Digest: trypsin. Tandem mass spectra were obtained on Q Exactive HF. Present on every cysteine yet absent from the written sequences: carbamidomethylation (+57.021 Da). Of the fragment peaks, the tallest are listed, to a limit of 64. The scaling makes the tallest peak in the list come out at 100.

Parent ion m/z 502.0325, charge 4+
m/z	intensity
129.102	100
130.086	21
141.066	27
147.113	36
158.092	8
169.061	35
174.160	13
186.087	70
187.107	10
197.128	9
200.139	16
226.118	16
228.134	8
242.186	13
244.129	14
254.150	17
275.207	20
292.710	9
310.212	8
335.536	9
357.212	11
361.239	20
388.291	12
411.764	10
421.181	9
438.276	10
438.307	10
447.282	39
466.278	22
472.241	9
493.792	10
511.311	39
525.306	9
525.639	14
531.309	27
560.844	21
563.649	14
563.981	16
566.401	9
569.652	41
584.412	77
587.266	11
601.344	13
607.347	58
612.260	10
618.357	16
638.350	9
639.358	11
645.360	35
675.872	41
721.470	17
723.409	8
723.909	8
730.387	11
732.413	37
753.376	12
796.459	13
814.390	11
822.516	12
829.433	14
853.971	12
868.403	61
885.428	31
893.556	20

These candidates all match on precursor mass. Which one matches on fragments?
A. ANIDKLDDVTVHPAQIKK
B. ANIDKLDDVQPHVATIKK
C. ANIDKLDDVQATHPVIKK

C, i.e. ANIDKLDDVQATHPVIKK. Matches among the b and y ions: 16 for A, 18 for B and 24 for C.

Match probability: 99%
Peaks accounted for: 129.102 y1-H2O; 584.412 y5; 186.087 b2; 868.403 b8-NH3; 607.347 y16^3+; 569.652 y15^3+; 675.872 y12^2+; 447.282 y8^2+; 511.311 y9^2+; 732.413 y13^2+; 147.113 y1; 645.360 y17^3+; 169.061 b2-NH3; 885.428 b8; 531.309 y14^3+; 560.844 y10^2+; 130.086 y1-NH3; 361.239 y6^2+; 893.556 y8; 275.207 y2; 721.470 y6; 618.357 y11^2+; 200.139 NI-CO internal; 244.129 DK internal; 242.186 KL internal; 796.459 y14^2+; 853.971 y15^2+; 388.291 y3; 822.516 y7; 753.376 b7-NH3; 357.212 IDK internal; 438.276 y8-H2O^2+; 438.307 PVIK internal; 411.764 y7^2+; 197.128 PV internal; 638.350 b6-NH3; 472.241 DKLD internal; 292.710 y5^2+; 723.909 y13-H2O^2+ isotope; 158.092 a2; 228.134 NI internal; 723.409 y13-H2O^2+; 310.212 PVI internal